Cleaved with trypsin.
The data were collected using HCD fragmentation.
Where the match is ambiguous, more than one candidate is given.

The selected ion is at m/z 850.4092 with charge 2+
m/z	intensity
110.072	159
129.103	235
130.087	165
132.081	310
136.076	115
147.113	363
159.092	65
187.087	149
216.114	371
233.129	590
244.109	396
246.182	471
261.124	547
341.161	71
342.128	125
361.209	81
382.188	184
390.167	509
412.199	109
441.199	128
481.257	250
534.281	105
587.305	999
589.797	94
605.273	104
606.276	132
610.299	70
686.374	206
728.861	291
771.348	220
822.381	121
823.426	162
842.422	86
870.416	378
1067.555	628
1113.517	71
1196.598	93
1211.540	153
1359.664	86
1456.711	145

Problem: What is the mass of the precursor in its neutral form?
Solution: In daltons, 1698.804, from (m/z − 1.00728) × 2.

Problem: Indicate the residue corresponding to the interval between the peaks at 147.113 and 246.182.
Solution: Gap 99.069: valine (V), residue mass 99.068.

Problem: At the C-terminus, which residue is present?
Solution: Lysine, written K.

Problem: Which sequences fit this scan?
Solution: GWPYEPFHVPEDVK, probability 0.99

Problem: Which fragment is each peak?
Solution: immonium H at 110.072 | y1-H2O at 129.103 | y1-NH3 at 130.087 | immonium Y at 136.076 | y1 at 147.113 | immonium W at 159.092 | a2 at 216.114 | int(PY-CO) at 233.129 | b2 at 244.109 | y2 at 246.182 | int(PY) at 261.124 | b3 at 341.161 | int(PED) at 342.128 | y3 at 361.209 | int(PFH) at 382.188 | int(PYE) at 390.167 | int(VPED) at 441.199 | int(PFHV) at 481.257 | y9^2+ at 534.281 | y5 at 587.305 | y10-H2O^2+ at 589.797 | y6 at 686.374 | y12^2+ at 728.861 | int(PYEPFH) at 771.348 | y7 at 823.426 | y9 at 1067.555 | b9 at 1113.517 | y10 at 1196.598 | y11 at 1359.664 | y12 at 1456.711

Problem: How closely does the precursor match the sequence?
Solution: Against the calculated m/z of 850.4094, the error is -0.2 ppm.

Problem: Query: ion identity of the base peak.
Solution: m/z 587.305 is labelled y5, which refers to the last 5 residues (PEDVK), charge 1+.

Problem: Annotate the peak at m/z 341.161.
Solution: The peak at m/z 341.161 is b3: the first 3 residues (GWP), charge 1+.